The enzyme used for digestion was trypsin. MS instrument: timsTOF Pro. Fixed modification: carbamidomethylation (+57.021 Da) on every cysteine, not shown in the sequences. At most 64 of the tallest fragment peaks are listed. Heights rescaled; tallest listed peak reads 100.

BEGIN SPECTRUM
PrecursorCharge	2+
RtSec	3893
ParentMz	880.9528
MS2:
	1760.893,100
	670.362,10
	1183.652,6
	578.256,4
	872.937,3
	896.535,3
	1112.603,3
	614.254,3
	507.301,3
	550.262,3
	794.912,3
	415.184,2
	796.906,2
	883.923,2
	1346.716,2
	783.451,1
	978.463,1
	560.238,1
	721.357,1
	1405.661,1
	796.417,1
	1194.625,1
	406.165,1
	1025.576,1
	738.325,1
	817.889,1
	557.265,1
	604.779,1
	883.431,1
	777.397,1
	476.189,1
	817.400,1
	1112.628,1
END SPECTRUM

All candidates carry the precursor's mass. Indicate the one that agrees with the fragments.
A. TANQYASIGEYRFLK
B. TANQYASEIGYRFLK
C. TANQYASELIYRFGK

C - TANQYASELIYRFGK.

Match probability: 0.99
Fragment ions:
507.301 y4
670.362 y5
783.451 y6
896.535 y7
1025.576 y8
1112.603 y9
1183.652 y10
1346.716 y11
794.912 y13^2+
578.256 b5
978.463 b9
560.238 b5-18
550.262 a5
1760.893 parent